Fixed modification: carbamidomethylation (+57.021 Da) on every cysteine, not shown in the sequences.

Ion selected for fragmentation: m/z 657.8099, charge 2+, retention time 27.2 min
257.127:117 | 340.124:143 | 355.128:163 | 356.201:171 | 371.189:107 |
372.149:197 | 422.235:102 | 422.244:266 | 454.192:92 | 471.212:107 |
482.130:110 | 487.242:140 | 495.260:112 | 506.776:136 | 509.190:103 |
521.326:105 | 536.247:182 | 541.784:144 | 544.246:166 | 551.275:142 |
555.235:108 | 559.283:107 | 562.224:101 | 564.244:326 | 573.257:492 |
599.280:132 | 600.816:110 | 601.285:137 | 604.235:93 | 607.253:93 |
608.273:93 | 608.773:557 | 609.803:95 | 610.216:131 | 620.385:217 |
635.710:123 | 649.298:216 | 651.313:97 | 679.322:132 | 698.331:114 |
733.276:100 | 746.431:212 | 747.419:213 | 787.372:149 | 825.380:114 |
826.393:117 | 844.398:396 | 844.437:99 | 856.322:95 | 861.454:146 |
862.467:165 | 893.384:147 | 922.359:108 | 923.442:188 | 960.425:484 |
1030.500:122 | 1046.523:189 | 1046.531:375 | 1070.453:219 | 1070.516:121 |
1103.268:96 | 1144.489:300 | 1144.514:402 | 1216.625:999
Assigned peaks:
422.24: y3 +QFK
620.39: y5 +VV
787.37: y6 +S[+79.9663]
844.40: y7 +G
544.25: y9(2+) +QD
1144.51: y10 +G
608.27: y11(2+) +A
471.21: b5
893.38: b9
746.43: y7-H3PO4
826.39: y7-H2O
861.45: y8-H3PO4
1070.45: y9-NH3
495.26: y9-H3PO4(2+)
1046.52: y10-H3PO4
564.24: y10-NH3(2+)
559.28: y11-H3PO4(2+)
599.28: y11-H2O(2+)
454.19: b5-NH3
923.44: b10-H3PO4
1070.52: b11-H3PO4
649.30: precursor-NH3(2+)
257.13: int AGQ
372.15: int AGQD
Rank 1: VAGQDGS[+79.9663]VVQFK (0.99)
Formula: C54H88N15O21P; Monoisotopic mass: 1313.6017 Da; Error: +2.7 ppm; Bonds covered: 7 of 11; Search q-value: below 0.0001; Observed mass: 1313.605 Da

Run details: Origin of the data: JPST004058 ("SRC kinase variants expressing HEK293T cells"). The origin of the sample is Homo sapiens. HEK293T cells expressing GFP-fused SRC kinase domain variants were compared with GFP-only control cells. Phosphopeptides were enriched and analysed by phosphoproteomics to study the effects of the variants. The sample: strain: HEK293T; material: cell lysate; extract: TiO2 phosphopeptide enrichment. Digestion: trypsin.